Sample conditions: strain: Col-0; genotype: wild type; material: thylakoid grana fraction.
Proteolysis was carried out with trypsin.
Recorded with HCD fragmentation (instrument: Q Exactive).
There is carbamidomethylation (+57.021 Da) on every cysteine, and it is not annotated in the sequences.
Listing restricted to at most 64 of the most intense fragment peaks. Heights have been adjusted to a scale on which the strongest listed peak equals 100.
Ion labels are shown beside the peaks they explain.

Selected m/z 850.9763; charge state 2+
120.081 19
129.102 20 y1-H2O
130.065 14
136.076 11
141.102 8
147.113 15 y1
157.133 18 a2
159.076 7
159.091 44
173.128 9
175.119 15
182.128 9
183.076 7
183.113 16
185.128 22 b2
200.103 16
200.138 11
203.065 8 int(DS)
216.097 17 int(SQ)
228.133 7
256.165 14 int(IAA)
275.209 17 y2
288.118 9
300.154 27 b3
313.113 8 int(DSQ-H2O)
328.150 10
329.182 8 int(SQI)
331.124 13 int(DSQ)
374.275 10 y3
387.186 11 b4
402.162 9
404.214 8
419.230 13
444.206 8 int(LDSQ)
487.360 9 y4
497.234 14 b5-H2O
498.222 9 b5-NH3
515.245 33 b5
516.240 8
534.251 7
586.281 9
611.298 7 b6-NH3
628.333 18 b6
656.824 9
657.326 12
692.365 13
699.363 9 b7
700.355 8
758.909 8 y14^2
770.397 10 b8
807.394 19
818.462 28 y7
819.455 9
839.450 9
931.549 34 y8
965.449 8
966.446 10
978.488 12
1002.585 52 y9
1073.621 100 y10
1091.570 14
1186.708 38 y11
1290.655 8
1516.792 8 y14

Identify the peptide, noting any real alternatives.
  ALDSQIAALSEDIVKK (very strong)

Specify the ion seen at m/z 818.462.
The peak at m/z 818.462 is y7: the last 7 residues (SEDIVKK), charge 1+.

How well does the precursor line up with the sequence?
The calculated value is m/z 850.9751, and the resulting error is +1.4 ppm.

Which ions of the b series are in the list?
b2, b3, b4, b5, b6, b7 and b8.